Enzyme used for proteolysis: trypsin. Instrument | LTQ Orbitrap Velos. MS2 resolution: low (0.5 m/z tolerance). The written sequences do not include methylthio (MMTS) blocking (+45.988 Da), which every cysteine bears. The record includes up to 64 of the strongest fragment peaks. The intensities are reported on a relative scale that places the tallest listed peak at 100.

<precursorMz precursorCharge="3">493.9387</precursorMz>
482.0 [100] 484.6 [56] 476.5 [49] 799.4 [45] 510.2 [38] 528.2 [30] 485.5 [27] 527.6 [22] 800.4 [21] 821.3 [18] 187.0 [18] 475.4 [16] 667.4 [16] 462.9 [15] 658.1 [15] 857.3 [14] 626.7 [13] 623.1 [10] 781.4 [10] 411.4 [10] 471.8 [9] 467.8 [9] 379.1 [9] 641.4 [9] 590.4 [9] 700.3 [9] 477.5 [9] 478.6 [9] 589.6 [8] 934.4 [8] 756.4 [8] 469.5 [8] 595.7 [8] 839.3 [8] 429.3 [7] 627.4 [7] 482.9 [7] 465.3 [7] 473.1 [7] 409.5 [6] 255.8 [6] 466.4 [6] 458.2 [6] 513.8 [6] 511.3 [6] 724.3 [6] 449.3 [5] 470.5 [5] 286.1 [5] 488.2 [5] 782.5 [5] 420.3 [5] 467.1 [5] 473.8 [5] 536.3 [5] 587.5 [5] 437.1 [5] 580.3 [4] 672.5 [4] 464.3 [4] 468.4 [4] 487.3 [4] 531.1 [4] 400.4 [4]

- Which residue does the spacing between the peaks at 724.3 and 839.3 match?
  With a residue mass of 115.0, aspartate (D) matches the gap of 115.0.

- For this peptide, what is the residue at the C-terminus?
  K, lysine.

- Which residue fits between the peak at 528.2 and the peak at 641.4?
  The difference is 113.2, which corresponds to leucine or isoleucine (L/I), residue mass 113.1.

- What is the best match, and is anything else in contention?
  KGITQLDTLTFDK [99%]

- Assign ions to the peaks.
  379.1 [b7^2+], 411.4 [y7-18^2+], 429.3 [b8^2+], 467.8 [y8-18^2+], 476.5 [y8^2+], 510.2 [y4], 528.2 [b5], 536.3 [b10^2+], 623.1 [y5], 641.4 [b6], 667.4 [b12^2+ or y12-18^2+], 724.3 [y6], 756.4 [b7], 821.3 [y7-18], 839.3 [y7], 857.3 [b8], 934.4 [y8-18]

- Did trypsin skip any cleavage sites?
  The chain stayed uncut after K1, which makes 1.

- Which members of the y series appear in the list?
  y4, y5, y6, y7 and y8.

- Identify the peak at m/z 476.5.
  Identity of m/z 476.5: y8^2+ - the last 8 residues (LDTLTFDK), charge 2+.

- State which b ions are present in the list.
  b5, b6, b7, b8 and b10.